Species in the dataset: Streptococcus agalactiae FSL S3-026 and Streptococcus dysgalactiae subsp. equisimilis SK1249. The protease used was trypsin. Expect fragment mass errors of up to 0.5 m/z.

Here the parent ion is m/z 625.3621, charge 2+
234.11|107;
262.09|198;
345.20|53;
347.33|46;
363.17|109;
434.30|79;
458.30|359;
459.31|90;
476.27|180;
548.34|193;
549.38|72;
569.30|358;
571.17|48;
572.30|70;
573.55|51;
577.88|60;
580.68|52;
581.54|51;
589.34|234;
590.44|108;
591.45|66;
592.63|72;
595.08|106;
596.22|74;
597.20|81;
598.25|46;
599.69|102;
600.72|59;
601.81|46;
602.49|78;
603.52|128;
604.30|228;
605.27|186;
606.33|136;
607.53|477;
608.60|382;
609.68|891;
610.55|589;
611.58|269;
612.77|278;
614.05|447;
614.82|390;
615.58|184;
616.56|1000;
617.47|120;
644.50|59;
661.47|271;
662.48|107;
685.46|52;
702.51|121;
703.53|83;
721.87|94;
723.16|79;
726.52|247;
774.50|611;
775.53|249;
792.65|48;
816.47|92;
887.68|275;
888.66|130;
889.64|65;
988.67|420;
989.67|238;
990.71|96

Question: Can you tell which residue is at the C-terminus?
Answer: K, that is, lysine.

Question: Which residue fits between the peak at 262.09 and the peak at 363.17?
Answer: Here the gap is 101.08, a match for threonine (T) with its residue mass of 101.05.

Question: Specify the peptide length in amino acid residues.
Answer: 11 residues.

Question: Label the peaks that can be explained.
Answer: 347.33 is y3; 434.30 is y4; 548.34 is y5; 661.47 is y6; 774.50 is y7; 887.68 is y8; 988.67 is y9; 262.09 is b2; 363.17 is b3; 476.27 is b4; 589.34 is b5; 702.51 is b6; 816.47 is b7; 345.20 is b3-18; 458.30 is b4-18; 572.30 is b5-17; 685.46 is b6-17; 234.11 is a2; 616.56 is precursor-18^2; 549.38 is y5 iso1; 590.44 is b5 iso1; 662.48 is y6 iso1; 775.53 is y7 iso1; 888.66 is y8 iso1; 989.67 is y9 iso1

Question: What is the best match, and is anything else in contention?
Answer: NFTIIINSTVK
Estimated probability: 99%

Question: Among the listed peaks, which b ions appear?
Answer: b2, b3, b4, b5, b6 and b7.

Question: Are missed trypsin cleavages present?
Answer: Missed cleavages: none.

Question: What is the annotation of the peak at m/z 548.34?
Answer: At m/z 548.34 the ion is y5, which denotes the last 5 residues (NSTVK), charge 1+.

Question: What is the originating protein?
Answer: Lipoprotein (NCTC9828_00880, A0AB74H3S6, Streptococcus agalactiae), residues 106 to 116; number of other genes with the same peptide: 1.